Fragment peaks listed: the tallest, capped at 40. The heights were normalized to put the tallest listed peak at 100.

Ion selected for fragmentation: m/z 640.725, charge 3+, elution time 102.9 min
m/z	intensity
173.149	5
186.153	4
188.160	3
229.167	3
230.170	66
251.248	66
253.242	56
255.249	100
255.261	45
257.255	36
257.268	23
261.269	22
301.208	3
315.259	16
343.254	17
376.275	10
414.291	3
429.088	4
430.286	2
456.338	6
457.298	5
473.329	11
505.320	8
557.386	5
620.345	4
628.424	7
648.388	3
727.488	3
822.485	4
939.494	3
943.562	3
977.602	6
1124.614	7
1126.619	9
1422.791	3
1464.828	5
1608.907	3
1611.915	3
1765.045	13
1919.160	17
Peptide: [TMT6plex]-ILTAVTDK[TMT6plex]DEK[TMT6plex] [90%]
Calculated mass: 1919.1548 Da; Intensity explained: 25%; Cleavages seen: 9 of 10; Species: Cyprinodon variegatus; Neutral mass: 1919.153 Da; Residues whose order the peaks leave open: T6-D7
Fragment assignments: 230.17 whole tag, 315.26 a1, 343.25 b1, 376.28 y1, 456.34 b2, 505.32 y2, 557.39 b3, 620.35 y3, 628.42 b4, 727.49 b5, 943.56 b7, 977.60 y4, 1464.83 y9

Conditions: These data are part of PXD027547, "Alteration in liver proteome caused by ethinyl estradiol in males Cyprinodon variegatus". The sample was taken from Cyprinodon variegatus. The enzyme used for digestion was trypsin. Note that the instrument was LTQ Orbitrap Elite.